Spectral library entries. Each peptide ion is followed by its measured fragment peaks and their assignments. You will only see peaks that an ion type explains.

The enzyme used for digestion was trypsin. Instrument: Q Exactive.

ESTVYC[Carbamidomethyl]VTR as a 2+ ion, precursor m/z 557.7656
102.0554; I=12 (a1)
136.0761; I=20 (Y immonium)
158.0918; I=3 (y1-NH3)
175.1194; I=19 (y1)
189.0871; I=4 (a2)
199.0712; I=7 (b2-H2O)
259.1405; I=7 (y2-NH3)
276.1675; I=5 (y2)
300.1195; I=13 (b3-H2O)
324.1028; I=7 (internal-YC[Carbamidomethyl])
375.2345; I=9 (y3)
535.2709; I=22 (y4)
698.3313; I=100 (y5)
797.3980; I=16 (y6)
898.4449; I=6 (y7)
Match confidence: 0.99

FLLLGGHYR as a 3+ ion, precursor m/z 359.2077
110.0720; I=11 (H immonium)
120.0813; I=100 (F immonium)
136.0761; I=1 (Y immonium)
167.0934; I=1 (internal-GH-CO)
175.1197; I=8 (y1)
195.0886; I=2 (internal-GH)
199.1809; I=21 (internal-LL-CO)
227.1758; I=5 (internal-LL)
233.1656; I=15 (a2)
252.1097; I=10 (internal-GGH)
261.1609; I=2 (b2)
266.6367; I=2 (y4++)
321.1576; I=1 (y2-NH3)
338.1829; I=7 (y2)
351.6881; I=3 (y6++)
365.1945; I=3 (internal-LGGH)
415.1730; I=1 (internal-GGHY)
458.2160; I=3 (y3-NH3)
475.2407; I=9 (y3)
532.2626; I=5 (y4)
572.2557; I=4 (y5-NH3)
589.2857; I=55 (y5)
685.3459; I=2 (y6-NH3)
702.3727; I=21 (y6)
815.4539; I=2 (y7)
Match confidence: 0.99

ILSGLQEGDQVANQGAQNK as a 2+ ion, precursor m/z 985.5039
101.0709; I=42 (Q immonium)
129.1024; I=44 (y1-H2O)
147.1132; I=24 (y1)
199.1808; I=82 (a2)
227.1755; I=51 (b2)
240.1352; I=15 (internal-LSG-H2O)
242.1507; I=15 (internal-LQ)
243.1101; I=15 (internal-NQ)
244.1285; I=10 (y2-NH3)
258.1085; I=15 (internal-QE)
258.1454; I=100 (internal-LSG)
261.1552; I=49 (y2)
301.1147; I=10 (internal-GDQ)
343.2341; I=20 (a4)
353.2177; I=19 (b4-H2O)
371.2300; I=27 (b4)
372.1892; I=40 (y3-NH3)
386.2053; I=29 (internal-SGLQ)
389.2162; I=18 (y3)
460.2544; I=26 (y4)
517.2754; I=83 (y5)
628.3066; I=47 (y6-NH3)
645.3288; I=48 (y6)
742.3469; I=12 (y7-NH3)
759.3718; I=68 (y7)
830.4097; I=92 (y8)
929.4730; I=47 (y9)
1040.5210; I=12 (y10-NH3)
1212.5791; I=15 (y12-NH3)
1229.5793; I=64 (y12)
1341.5984; I=15 (y13-NH3)
1358.6252; I=34 (y13)
Match confidence: 0.99

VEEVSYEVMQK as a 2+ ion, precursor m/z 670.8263
101.0710; I=5 (Q immonium)
102.0557; I=23 (E immonium)
104.0536; I=7 (M immonium)
129.1030; I=15 (y1-H2O)
130.0867; I=7 (y1-NH3)
136.0763; I=18 (Y immonium)
147.1130; I=13 (y1)
159.1136; I=1 (internal-VS-CO)
187.1079; I=4 (internal-VS)
201.1242; I=100 (a2)
211.1082; I=4 (b2-H2O)
223.1085; I=18 (internal-SY-CO)
229.1190; I=96 (b2)
231.0972; I=4 (internal-EE-CO)
241.0820; I=6 (internal-EE-H2O)
251.1035; I=17 (internal-SY)
257.1617; I=12 (y2-H2O)
258.1452; I=23 (y2-NH3)
259.0934; I=15 (internal-EE)
260.1073; I=10 (internal-MQ)
265.1188; I=2 (internal-YE-CO)
275.1722; I=18 (y2)
293.1141; I=13 (internal-YE)
298.1390; I=8 (internal-EVS-H2O)
316.1514; I=2 (internal-EVS)
340.1505; I=6 (b3-H2O)
358.1619; I=28 (b3)
360.1579; I=1 (internal-EVM)
362.1348; I=3 (internal-SYE-H2O)
380.1457; I=31 (internal-SYE)
389.1844; I=1 (y3-NH3)
392.1825; I=9 (internal-YEV)
406.2135; I=31 (y3)
457.2370; I=1 (b4)
479.2151; I=23 (internal-EVSY)
488.2484; I=2 (y4-NH3)
505.2828; I=16 (y4)
616.3140; I=1 (y5-H2O)
634.3223; I=12 (y5)
689.3179; I=1 (b6-H2O)
707.3299; I=1 (b6)
797.3837; I=11 (y6)
867.3987; I=2 (y7-NH3)
884.4210; I=26 (y7)
1112.5226; I=6 (y9)
Match confidence: 0.99

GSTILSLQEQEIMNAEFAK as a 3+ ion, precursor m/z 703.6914
102.0555; I=11 (E immonium)
104.0534; I=34 (M immonium)
120.0809; I=32 (F immonium)
129.1028; I=23 (y1-H2O)
130.0864; I=23 (y1-NH3)
147.1128; I=19 (y1)
186.0875; I=21 (internal-NA)
187.1439; I=34 (internal-TI-CO)
197.1266; I=6 (internal-TI-H2O)
199.1802; I=8 (internal-IL-CO)
200.1390; I=9 (y2-H2O)
201.0873; I=9 (internal-AE)
201.1235; I=27 (y2-NH3)
215.1397; I=20 (internal-TI)
218.1496; I=29 (y2)
227.1743; I=6 (internal-IL)
228.0981; I=90 (b3-H2O)
240.0978; I=31 (internal-QE-H2O)
242.1494; I=21 (internal-LQ)
246.0883; I=7 (internal-MN)
246.1108; I=5 (b3)
258.1092; I=55 (internal-QE)
311.1698; I=6 (internal-SLQ-H2O)
315.1315; I=38 (internal-NAE)
317.1281; I=18 (internal-MNA)
329.1815; I=8 (internal-SLQ)
331.1996; I=7 (a4)
341.1813; I=55 (b4-H2O)
359.1875; I=12 (b4)
365.2185; I=67 (y3)
369.1389; I=14 (internal-EQE-H2O)
371.1923; I=11 (internal-LQE)
387.1517; I=6 (internal-EQE)
446.1731; I=9 (internal-MNAE)
462.1945; I=6 (internal-NAEF)
494.2621; I=36 (y4)
565.2963; I=36 (y5)
679.3424; I=75 (y6)
810.3824; I=100 (y7)
923.4607; I=42 (y8)
1052.4919; I=8 (y9)
1163.5383; I=9 (y10-NH3)
1168.5901; I=8 (b11-H2O)
Match confidence: 0.99